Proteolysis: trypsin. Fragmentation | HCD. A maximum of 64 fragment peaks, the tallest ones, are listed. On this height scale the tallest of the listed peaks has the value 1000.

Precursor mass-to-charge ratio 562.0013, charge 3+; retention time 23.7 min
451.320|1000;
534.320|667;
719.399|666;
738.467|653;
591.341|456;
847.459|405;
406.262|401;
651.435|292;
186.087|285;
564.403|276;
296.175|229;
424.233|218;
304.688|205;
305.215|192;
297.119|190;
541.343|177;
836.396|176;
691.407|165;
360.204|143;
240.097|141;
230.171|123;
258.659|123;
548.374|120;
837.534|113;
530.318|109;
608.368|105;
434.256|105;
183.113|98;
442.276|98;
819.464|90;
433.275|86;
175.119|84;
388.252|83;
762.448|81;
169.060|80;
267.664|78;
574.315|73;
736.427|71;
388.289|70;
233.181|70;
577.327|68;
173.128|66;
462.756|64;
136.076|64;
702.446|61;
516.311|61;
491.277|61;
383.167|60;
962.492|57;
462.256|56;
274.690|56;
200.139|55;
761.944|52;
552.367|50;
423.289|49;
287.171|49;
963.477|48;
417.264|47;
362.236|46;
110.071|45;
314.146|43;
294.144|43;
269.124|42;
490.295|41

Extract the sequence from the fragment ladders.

Precursor m/z 562.0013 at 3+ works out to 1682.982 Da neutral mass.

y series, C-terminal end first, starting from the mass of water plus a proton (19.018):
y1 451.320: +432.302 = K(+304.21)
y2 564.403: +113.083 = L/I
y3 651.435: +87.032 = S
y4 738.467: +87.032 = S
y5 837.534: +99.067 = V
Subtracting the last y ion from MH+: 846.46 = a gap that this step does not resolve

b fragments, read from the N-terminus, starting with one proton (1.007):
b1 406.262: +405.255 = T with the terminal +304.21
b2 534.320: +128.058 = Q
b3 591.341: +57.021 = G
b4 719.399: +128.058 = Q
b5 847.459: +128.060 = Q

The spectrum is assigned to (+304.21)-TQGQQVSSLK(+304.21), calculated mass 1682.981 Da. Caveat: nothing in these steps tells L from I.

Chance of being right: 0.99
Peak assignments: internal QG = 186.09; tag ion = 305.22; internal QGQ = 314.15; b_1 = 406.26; y_1 = 451.32; b_2-H2O = 516.31; b_2 = 534.32; y_2 = 564.40; b_3-NH3 = 574.32; b_3 = 591.34; y_3 = 651.44; a_4 = 691.41; b_4 = 719.40; y_4 = 738.47; a_5 = 819.46; y_5 = 837.53; b_5 = 847.46